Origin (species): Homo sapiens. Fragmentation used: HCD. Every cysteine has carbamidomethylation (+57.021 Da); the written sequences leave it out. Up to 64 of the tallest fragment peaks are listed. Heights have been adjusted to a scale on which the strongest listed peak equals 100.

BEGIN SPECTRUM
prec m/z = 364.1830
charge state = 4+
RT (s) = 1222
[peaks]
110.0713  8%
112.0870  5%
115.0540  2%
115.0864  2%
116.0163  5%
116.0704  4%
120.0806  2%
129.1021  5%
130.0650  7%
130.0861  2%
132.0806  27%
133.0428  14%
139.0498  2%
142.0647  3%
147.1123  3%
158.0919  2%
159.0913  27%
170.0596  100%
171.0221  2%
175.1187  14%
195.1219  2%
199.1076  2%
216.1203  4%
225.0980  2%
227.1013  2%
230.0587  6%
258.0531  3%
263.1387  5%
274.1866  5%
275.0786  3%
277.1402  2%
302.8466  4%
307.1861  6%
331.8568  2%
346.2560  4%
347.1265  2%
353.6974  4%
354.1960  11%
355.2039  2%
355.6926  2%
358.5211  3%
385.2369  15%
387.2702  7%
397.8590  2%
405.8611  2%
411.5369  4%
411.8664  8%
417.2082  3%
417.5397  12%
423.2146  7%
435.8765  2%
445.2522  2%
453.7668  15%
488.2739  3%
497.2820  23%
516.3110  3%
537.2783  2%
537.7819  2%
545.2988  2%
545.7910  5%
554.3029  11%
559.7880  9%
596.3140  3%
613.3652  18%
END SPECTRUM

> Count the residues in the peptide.
11 residues.

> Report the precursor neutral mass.
In daltons, 1452.703, from (m/z − 1.00728) × 4.

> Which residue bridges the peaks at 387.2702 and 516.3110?
The gap equals 129.0408 and corresponds to glutamate (E), which has a residue mass of 129.0426.

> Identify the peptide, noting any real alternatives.
WCNSHRPELVR
P(correct): 99%

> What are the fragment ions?
110.0713 imm. H
112.0870 imm. R-NH3
133.0428 imm. C(cam)
158.0919 y1-NH3
159.0913 imm. W
175.1187 y1
274.1866 y2
302.8466 y7^3
307.1861 y5^2
331.8568 y8^3
385.2369 y6^2
387.2702 y3
423.2146 y10^3
445.2522 y7-NH3^2
453.7668 y7^2
488.2739 y8-H2O^2
497.2820 y8^2
516.3110 y4
545.2988 y9-H2O^2
545.7910 y9-NH3^2
554.3029 y9^2
613.3652 y5

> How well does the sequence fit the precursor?
We calculate m/z 364.1834, so the error is -1.1 ppm.

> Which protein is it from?
Aldo-keto reductase family 1 member C1 (AKR1C1, Q04828), residues 86 to 96.

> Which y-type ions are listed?
y1, y2, y3, y4, y5, y6, y7, y8, y9 and y10.

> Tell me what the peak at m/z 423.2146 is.
What appears at m/z 423.2146 is y10^3, namely the last 10 residues (CNSHRPELVR), charge 3+.